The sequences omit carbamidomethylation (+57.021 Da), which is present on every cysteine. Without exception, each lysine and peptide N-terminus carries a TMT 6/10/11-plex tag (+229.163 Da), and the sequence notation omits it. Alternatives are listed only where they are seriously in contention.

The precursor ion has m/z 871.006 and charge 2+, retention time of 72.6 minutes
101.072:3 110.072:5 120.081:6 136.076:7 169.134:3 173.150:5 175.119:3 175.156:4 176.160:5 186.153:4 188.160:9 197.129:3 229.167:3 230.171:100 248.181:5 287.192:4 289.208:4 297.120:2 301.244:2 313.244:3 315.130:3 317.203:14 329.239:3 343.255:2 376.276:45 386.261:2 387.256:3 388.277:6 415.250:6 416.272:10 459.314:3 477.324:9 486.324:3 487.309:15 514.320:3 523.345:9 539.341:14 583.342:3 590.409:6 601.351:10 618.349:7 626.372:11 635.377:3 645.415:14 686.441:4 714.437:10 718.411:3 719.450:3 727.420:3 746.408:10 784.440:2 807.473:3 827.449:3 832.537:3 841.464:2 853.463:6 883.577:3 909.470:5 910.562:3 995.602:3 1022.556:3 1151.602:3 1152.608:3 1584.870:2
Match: SVAMQYLELTK 99%
Explained intensity: 57% | Cleavages seen: 10 of 10 | Protein match: von Willebrand factor A domain-containing protein 8 (Vwa8, Q8CC88) | Protein positions: 117-127 | Organism: Mus musculus | Measured neutral mass: 1739.997 Da | Residues whose order the peaks leave open: none
Fragment matches: {"101.072": "imm. Q", "136.076": "imm. Y", "230.171": "whole tag", "289.208": "a1", "317.203": "b1", "376.276": "y1", "388.277": "a2", "416.272": "b2", "459.314": "a3", "477.324": "y2", "487.309": "b3", "590.409": "y3", "618.349": "b4", "718.411": "a5", "719.450": "y4", "746.408": "b5", "832.537": "y5", "909.470": "b6", "995.602": "y6", "1022.556": "b7", "1151.602": "b8", "1152.608": "b8 M+1"}

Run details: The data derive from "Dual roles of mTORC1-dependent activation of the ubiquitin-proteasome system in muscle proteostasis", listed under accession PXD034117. This one is from Mus musculus. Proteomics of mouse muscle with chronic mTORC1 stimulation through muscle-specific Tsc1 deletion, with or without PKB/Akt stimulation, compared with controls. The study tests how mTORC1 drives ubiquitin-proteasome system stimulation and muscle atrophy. Sample conditions: material: skeletal muscle. Proteolysis: trypsin. Instrument: Q Exactive HF.